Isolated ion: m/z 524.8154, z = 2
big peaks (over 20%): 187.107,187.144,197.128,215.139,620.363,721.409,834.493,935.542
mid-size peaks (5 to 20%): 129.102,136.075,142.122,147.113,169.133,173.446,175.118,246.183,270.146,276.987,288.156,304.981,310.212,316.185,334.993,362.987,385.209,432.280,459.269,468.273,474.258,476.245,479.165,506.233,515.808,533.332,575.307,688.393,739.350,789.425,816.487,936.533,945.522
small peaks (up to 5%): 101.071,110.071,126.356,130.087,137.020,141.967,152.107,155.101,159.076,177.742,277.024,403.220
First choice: ITLTSTK(cm)VK
Confidence: moderate
Observed mass: 1047.616 Da
Ion assignments:
- y1-H2O, 129.102
- y1-NH3, 130.087
- y1, 147.113
- a2, 187.144
- b2-H2O, 197.128
- b2, 215.139
- y2, 246.183
- int. TK(cm)-H2O, 270.146
- int. TK(cm), 288.156
- b3-H2O, 310.212
- int. TLT, 316.185
- int. TLTS, 403.220
- y3, 432.280
- y8-H2O++, 459.269
- y8++, 468.273
- int. STK(cm)V, 474.258
- precursor-H2O++, 515.808
- y4, 533.332
- y5, 620.363
- y6, 721.409
- y7-H2O, 816.487
- y7, 834.493
- y8, 935.542

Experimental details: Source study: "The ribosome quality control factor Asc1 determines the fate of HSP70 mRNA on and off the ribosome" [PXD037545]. The sample is from Saccharomyces cerevisiae. Sample conditions: strain: BY4741; material: cell lysate; genotype: Asc1-3xFLAG tagged; treatment: heat shock 42°C; time: 1 h; medium: YPD; extract: anti-FLAG immunoprecipitation. Proteolysis was carried out with trypsin. Tandem mass spectra were obtained on Orbitrap Fusion.